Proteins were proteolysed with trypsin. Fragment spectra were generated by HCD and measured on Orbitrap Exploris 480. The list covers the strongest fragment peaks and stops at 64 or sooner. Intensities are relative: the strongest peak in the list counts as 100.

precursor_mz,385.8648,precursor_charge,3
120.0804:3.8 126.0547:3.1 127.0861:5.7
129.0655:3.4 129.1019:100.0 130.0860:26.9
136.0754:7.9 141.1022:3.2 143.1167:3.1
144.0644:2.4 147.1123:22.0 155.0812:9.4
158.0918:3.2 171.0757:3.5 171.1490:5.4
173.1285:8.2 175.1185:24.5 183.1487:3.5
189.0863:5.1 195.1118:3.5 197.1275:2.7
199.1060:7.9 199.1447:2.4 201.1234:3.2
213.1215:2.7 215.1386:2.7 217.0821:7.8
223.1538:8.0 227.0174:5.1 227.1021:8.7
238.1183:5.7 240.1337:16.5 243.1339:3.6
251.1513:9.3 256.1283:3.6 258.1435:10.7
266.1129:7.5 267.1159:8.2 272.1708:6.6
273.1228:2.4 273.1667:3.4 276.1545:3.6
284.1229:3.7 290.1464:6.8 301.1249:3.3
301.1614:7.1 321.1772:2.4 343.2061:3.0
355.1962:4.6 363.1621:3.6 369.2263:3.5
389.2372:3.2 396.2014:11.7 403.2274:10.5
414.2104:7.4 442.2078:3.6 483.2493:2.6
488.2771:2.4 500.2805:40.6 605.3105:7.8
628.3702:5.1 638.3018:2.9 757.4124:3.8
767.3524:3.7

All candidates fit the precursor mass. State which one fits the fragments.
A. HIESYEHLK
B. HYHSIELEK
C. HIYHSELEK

Best fit: C

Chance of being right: 99%
Peak assignments:
  129.1019 y1-H2O
  130.0860 y1-NH3
  147.1123 y1
  396.2014 b3-H2O
  258.1435 y2-H2O
  251.1513 b2
  223.1538 a2
  136.0754 imm(Y)
  605.3105 y5
  414.2104 b3
  767.3524 b6
  276.1545 y2
  389.2372 y3
  638.3018 b5